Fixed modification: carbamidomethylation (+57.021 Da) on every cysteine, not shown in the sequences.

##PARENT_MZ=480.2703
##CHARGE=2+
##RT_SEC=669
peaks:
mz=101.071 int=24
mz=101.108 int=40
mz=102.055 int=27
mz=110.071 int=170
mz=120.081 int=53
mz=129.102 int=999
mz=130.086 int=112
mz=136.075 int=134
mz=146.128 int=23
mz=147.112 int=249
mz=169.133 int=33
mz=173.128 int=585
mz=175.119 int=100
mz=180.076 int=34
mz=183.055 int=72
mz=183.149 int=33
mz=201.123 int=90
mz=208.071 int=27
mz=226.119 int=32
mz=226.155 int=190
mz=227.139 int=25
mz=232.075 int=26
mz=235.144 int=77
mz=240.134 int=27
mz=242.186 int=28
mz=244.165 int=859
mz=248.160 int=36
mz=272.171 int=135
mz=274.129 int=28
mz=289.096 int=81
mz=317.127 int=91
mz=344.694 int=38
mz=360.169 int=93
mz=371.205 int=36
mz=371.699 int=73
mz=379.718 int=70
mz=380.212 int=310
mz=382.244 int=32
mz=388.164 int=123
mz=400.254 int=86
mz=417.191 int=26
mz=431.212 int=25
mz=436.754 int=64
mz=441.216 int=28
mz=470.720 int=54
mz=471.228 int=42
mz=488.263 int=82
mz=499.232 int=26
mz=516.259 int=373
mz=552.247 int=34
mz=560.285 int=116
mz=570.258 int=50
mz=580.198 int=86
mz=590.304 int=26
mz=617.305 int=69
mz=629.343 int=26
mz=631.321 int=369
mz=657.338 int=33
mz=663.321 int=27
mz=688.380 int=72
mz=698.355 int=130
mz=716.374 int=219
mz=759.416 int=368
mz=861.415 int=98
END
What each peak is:
147.112 y1 +K
244.165 y2 +P
631.321 y6
759.416 y7 +K
380.212 y7(2+)
436.754 y8(2+) +L
201.123 b2 +SL
400.254 b4 +KA
560.285 b5 +C
617.305 b6 +G
716.374 b7 +V
129.102 y1-18
130.086 y1-17
226.155 y2-18
227.139 y2-17
371.699 y7-17(2+)
382.244 b4-18
173.128 a2
688.380 a7
232.075 int. AC
242.186 int. LK
289.096 int. ACG
317.127 int. CGV
360.169 int. KAC
388.164 int. ACGV
417.191 int. KACG
101.108 immonium K
Sequence: SLKACGVPK 99%
Mods: only the fixed ones
Chemical formula: C41H74N12O12S
Bond coverage: 8 of 8
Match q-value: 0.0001
Protein match: Sialate O-acetylesterase (SIAE, Q9HAT2)
Neutral mass: 958.526 Da
Stretches of unproven order: none
Probable co-eluting peptide: VYKEMYK/2 at m/z 480.75, with y3 441.216, y4 570.258, y5 698.355, y6 861.415

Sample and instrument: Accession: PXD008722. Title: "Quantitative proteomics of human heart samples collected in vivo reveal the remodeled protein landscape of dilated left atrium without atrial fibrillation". Biological source: Homo sapiens. Recorded for this sample: material: right atrium biopsy; clinical group: mitral valve regurgitation; fraction: 3. Protein digestion was performed with trypsin. Instrument = Q Exactive; fragmentation = HCD.